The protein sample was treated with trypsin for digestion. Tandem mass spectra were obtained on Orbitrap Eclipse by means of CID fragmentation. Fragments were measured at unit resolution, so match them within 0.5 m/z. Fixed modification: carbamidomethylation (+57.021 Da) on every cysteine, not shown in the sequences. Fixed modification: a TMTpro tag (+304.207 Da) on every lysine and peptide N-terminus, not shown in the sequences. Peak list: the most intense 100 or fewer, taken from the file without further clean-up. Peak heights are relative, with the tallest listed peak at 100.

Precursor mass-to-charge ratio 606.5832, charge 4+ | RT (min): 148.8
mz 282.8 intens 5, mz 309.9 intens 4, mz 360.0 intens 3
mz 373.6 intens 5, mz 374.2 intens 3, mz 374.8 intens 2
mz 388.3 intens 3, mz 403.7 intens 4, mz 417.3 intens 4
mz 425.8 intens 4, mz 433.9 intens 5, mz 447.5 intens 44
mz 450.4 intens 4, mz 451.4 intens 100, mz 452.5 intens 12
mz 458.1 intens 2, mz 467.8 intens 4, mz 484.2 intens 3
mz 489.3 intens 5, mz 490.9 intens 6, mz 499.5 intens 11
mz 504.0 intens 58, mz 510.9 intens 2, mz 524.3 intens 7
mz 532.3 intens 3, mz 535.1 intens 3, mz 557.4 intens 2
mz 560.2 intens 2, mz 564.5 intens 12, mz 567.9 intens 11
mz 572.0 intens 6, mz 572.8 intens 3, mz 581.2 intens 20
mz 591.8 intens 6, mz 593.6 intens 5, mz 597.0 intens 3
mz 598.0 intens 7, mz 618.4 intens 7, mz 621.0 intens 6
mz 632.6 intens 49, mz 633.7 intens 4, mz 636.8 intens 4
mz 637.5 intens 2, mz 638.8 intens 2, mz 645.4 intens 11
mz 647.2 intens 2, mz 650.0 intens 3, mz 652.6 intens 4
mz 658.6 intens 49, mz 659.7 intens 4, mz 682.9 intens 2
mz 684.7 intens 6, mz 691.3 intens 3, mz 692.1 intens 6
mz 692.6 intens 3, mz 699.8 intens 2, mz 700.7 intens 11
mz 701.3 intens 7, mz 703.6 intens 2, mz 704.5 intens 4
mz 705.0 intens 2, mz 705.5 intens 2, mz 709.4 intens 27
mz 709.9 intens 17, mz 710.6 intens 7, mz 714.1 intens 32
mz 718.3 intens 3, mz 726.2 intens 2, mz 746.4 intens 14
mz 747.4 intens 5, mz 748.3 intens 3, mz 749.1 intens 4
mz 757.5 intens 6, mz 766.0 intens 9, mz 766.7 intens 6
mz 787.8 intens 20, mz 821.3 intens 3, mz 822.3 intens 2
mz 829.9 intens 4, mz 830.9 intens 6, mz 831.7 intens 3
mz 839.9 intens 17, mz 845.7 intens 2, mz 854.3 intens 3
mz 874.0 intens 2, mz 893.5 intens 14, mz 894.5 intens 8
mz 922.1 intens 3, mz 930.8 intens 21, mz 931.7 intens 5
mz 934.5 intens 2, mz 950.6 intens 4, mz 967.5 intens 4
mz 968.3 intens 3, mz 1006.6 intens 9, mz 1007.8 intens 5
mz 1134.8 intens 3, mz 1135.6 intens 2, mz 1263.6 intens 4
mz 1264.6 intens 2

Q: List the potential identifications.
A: ALEQFLQEYFDGNLK [confident]

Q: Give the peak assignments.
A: 451.4 y1, 504.0 b6++, 632.6 b8++, 447.5 b5++, 714.1 b9++, 709.4 y9++, 930.8 b13++, 581.2 y7++, 787.8 b10++, 839.9 y11++, 746.4 b4, 893.5 b5, 452.5 y1 iso1, 564.5 y2, 567.9 b7++, 499.5 y6++, 645.4 y8++, 1006.6 b6, 766.0 y10++, 894.5 b5 iso1, 618.4 b3, 489.3 b2, 747.4 b4 iso1, 1263.6 b8, 1264.6 b8 iso1

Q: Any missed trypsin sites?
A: No.

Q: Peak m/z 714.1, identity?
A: m/z 714.1 is due to b9++, that is, the first 9 residues (ALEQFLQEY), charge 2+.

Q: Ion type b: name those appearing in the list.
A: b2, b3, b4, b5, b6, b7, b8, b9, b10 and b13.